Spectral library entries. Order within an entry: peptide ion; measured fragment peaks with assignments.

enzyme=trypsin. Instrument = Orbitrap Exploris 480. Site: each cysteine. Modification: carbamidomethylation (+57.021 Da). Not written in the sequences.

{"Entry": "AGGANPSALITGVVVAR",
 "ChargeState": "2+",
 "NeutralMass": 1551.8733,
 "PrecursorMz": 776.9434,
 "mz": [110.071, 120.081, 129.102, 136.076, 141.066, 143.118, 147.076, 147.113, 159.092, 159.113, 171.113, 175.119, 181.061, 183.149, 185.165, 186.087, 188.071, 197.128, 200.140, 201.123, 202.083, 205.097, 215.139, 228.134, 229.118, 233.129, 235.107, 243.109, 250.119, 254.150, 256.130, 261.124, 268.129, 276.135, 283.104, 284.197, 296.197, 300.130, 309.120, 315.166, 326.146, 353.219, 354.141, 367.234, 369.213, 371.168, 374.214, 385.244, 410.239, 423.198, 444.292, 457.252, 466.301, 472.251, 513.241, 572.278, 591.250, 600.382, 626.286, 660.332, 701.430, 717.370, 719.370, 729.354, 747.363, 748.355, 748.416, 806.456, 814.514, 848.422, 855.471, 882.404, 900.419, 927.459, 927.598, 945.460, 952.524, 971.462, 989.518, 996.492, 998.633, 1014.485, 1032.496, 1050.512, 1068.510, 1085.668, 1097.528, 1151.569, 1161.552, 1165.702, 1167.569, 1179.563, 1182.720, 1212.638, 1250.638, 1268.626, 1278.630, 1296.761, 1321.671, 1349.666],
 "intensity": [17, 172, 31, 64, 36, 32, 19, 19, 46, 34, 64, 43, 26, 19, 17, 65, 69, 27, 18, 46, 29, 113, 23, 17, 55, 60, 19, 36, 42, 22, 24, 27, 19, 107, 27, 20, 18, 45, 23, 21, 83, 26, 66, 123, 31, 61, 33, 35, 48, 25, 22, 34, 32, 25, 37, 20, 22, 80, 21, 28, 244, 20, 20, 29, 175, 17, 42, 31, 234, 29, 76, 21, 34, 21, 253, 75, 416, 22, 24, 126, 161, 290, 125, 18, 737, 180, 26, 103, 67, 17, 33, 263, 999, 58, 207, 61, 145, 65, 46, 100],
 "annotation": ["", "", "", "", "", "", "", "", "", "", "", "y1", "", "", "", "b3", "", "", "", "", "", "", "", "", "", "", "", "internal-GAN", "", "", "internal-PSA", "", "", "", "", "", "", "internal-GGAN", "", "", "", "", "b5-17", "", "internal-PSAL", "b5", "", "internal-SALI", "", "", "y4", "", "", "", "", "", "", "y6", "b8", "", "y7", "", "", "", "", "", "", "", "y8", "", "", "", "", "", "y9", "", "", "", "", "", "y10", "", "", "", "", "y11", "", "", "", "y12-17", "", "", "y12", "", "", "", "", "y13", "", ""]}
P(correct): 99%

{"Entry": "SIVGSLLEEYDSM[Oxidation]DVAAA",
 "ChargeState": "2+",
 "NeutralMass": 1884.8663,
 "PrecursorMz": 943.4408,
 "mz": [110.071, 115.087, 120.081, 129.102, 136.076, 143.081, 143.118, 147.113, 161.092, 171.113, 173.128, 175.119, 183.149, 187.108, 201.124, 211.144, 213.087, 215.103, 215.139, 217.134, 226.119, 227.176, 229.119, 232.130, 235.075, 240.135, 242.150, 244.094, 245.077, 262.119, 263.070, 284.125, 286.140, 296.196, 300.192, 332.091, 339.203, 350.102, 357.215, 381.191, 408.223, 421.174, 426.234, 440.250, 444.246, 447.119, 465.129, 470.297, 487.251, 488.237, 489.241, 511.323, 521.307, 529.334, 539.320, 557.330, 564.197, 596.267, 610.180, 628.192, 629.315, 651.335, 652.403, 670.416, 687.386, 721.213, 730.446, 731.453, 739.223, 757.234, 781.447, 792.379, 799.456, 817.448, 828.304, 829.459, 868.268, 886.277, 891.455, 907.399, 910.490, 928.496, 938.423, 999.360, 1006.470, 1073.540, 1091.561, 1112.450, 1134.636, 1161.520, 1206.584, 1256.505, 1257.489, 1266.527, 1275.593, 1294.617, 1355.570, 1367.578, 1555.690, 1634.896],
 "intensity": [136, 278, 430, 175, 302, 639, 100, 85, 356, 114, 902, 162, 146, 174, 999, 85, 100, 141, 118, 107, 93, 86, 128, 194, 131, 110, 96, 224, 98, 89, 259, 83, 112, 106, 261, 108, 209, 499, 212, 84, 302, 105, 345, 101, 217, 167, 408, 154, 127, 94, 173, 139, 503, 155, 792, 343, 147, 156, 88, 543, 102, 90, 448, 196, 170, 88, 97, 268, 168, 206, 278, 88, 242, 91, 84, 90, 229, 398, 116, 106, 150, 268, 105, 315, 99, 103, 113, 86, 123, 86, 167, 188, 91, 84, 88, 99, 315, 155, 518, 347],
 "annotation": ["", "", "", "", "Y immonium", "y2-18", "", "", "y2", "", "a2", "", "", "", "b2", "", "", "", "", "", "", "", "", "y3", "", "", "internal-VAA", "", "", "", "", "", "internal-DVA", "", "b3", "internal-DSM[Oxidation]-18", "b4-18", "internal-DSM[Oxidation]", "b4", "", "", "", "b5-18", "", "b5", "", "internal-DSM[Oxidation]D", "", "", "", "", "", "", "a6", "b6-18", "b6", "", "", "", "", "", "", "b7-18", "b7", "", "", "", "", "", "", "b8-18", "", "b8", "", "", "", "", "", "", "", "b9-18", "b9", "", "", "", "", "b10", "", "", "", "b11", "", "", "", "", "", "", "", "b14", ""]}
P(correct): 99%